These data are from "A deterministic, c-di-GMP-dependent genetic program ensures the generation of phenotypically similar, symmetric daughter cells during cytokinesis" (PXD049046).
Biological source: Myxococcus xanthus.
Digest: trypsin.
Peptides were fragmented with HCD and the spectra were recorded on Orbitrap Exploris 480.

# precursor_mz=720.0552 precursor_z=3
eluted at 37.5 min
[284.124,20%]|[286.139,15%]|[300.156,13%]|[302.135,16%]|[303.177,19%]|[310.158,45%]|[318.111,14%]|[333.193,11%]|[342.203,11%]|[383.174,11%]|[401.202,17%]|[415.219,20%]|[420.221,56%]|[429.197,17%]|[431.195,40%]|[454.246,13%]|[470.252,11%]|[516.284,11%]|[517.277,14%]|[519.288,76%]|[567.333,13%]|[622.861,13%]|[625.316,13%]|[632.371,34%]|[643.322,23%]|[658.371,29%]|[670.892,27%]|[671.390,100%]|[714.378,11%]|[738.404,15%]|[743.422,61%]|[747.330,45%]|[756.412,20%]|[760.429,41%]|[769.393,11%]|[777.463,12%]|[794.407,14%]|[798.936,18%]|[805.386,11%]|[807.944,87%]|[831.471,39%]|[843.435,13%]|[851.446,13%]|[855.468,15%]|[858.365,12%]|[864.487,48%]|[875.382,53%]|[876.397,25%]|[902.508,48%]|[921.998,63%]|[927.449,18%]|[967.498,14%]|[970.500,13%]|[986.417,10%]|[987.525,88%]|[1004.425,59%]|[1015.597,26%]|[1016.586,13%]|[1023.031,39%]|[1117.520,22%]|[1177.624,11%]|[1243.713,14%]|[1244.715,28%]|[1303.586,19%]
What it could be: {"LAMDIEGLGDKLAAQLVSTGR": 0.99}
Chemical formula: C92H160N26O31S; Calculated mass: 2157.1464 Da; Error: -1.2 ppm; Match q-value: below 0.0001; Observed mass: 2157.144 Da; Order taken from the database: G7-L8, G9-K11, T19-R21
Fragment matches:
  286.14 int(LGD)
  300.16 int(IEG)
  318.11 int(AMD)
  333.19 y3
  420.22 y4
  431.20 b4
  519.29 y5
  632.37 y6
  658.37 y13++
  714.38 precursor-NH3+++
  743.42 y15++
  760.43 y7
  798.94 y16-H2O++
  807.94 y16++
  831.47 y8
  843.44 b8
  855.47 y17-H2O++
  864.49 y17++
  902.51 y9
  922.00 y18++
  987.53 y19++
  1015.60 y10
  1023.03 y20++
Apparently also in the isolation window: ATEVLELVDALEQDDDVQR/3 at m/z 720.02, with b3 302.14, y2 303.18, b4 401.20, y4 517.28, y6 747.33, b7 756.41, y7 875.38, y8 1004.43, y9 1117.52